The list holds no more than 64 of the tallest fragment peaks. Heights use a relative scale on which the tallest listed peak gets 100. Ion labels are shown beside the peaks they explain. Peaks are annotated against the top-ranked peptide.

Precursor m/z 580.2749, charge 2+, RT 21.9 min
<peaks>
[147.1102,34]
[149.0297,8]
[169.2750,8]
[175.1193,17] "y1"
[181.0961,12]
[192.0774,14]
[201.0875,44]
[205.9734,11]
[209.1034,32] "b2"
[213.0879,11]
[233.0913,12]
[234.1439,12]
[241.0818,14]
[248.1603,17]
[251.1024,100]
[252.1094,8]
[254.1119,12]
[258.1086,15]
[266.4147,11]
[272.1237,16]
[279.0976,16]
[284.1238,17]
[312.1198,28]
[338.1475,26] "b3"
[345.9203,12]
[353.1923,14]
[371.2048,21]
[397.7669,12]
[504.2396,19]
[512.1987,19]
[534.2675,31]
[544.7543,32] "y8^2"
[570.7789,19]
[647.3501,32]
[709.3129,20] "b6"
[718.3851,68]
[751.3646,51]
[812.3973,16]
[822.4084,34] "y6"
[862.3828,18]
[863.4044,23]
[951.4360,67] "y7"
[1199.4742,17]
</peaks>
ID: AHELEEFER (prob. 99%)
Modifications: none | Precursor error: +4.0 ppm | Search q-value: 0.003 | Measured neutral mass: 1158.535 Da

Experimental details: Species of origin: Arabidopsis thaliana. GSrhino tag affinity purification on IgG magnetic beads from total protein extracts (some with DSP cross-linking or digitonin, or TAP), on-bead or in-solution Trypsin/Lys-C digestion, label-free LC-MS/MS on LTQ Orbitrap Velos or Q Exactive. The sample was digested using trypsin.